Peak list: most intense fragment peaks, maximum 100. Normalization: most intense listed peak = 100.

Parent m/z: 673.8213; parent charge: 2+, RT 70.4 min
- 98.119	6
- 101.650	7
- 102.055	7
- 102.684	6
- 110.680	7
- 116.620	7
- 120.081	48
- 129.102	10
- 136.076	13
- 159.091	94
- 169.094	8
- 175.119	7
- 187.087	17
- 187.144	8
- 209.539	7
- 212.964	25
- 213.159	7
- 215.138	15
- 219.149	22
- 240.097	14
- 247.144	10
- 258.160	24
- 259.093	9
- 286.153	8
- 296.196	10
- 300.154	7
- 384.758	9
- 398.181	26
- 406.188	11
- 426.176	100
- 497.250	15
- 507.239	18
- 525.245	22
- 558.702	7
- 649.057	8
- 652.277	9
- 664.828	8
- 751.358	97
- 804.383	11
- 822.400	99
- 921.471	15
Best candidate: (-17.03)-QQWVAPFTSGDK
How sure: almost certain, 99%
Competing matches: none found
Modifications: cyclisation to pyroglutamate on the N-terminus
Chemical formula: C62H87N15O19
Calculated monoisotopic mass: 1345.6303 Da
Error: -1.6 ppm
Intensity explained: 71%
Cleavages seen: 6 of 11
Source protein: Short-chain specific acyl-CoA dehydrogenase, mitochondrial (ACADS, Q3ZBF6)
Residues: 137-148
Species: Bos taurus
Observed mass: 1345.628 Da
Order not shown by the fragments: Q1-Q2, P6-F7, S9-K12
Fragment ions: {"imm(F)": 120.081, "y1-H2O": 129.102, "imm(W)": 159.091, "b2": 240.097, "int. WV-CO": 258.160, "int. WV": 286.153, "a3": 398.181, "y4": 406.188, "b3": 426.176, "a4": 497.250, "y5": 507.239, "b4": 525.245, "y7": 751.358, "y8-H2O": 804.383, "y8": 822.400, "y9": 921.471}

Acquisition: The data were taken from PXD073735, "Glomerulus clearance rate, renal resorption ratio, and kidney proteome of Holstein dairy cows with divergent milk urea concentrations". The sample originates from Bos taurus. The sample: strain: German Holstein; material: kidney cortex and medulla; medium: total mixed ration, 15% crude protein. Digestion: trypsin. The instrument in this experiment was Q Exactive HF.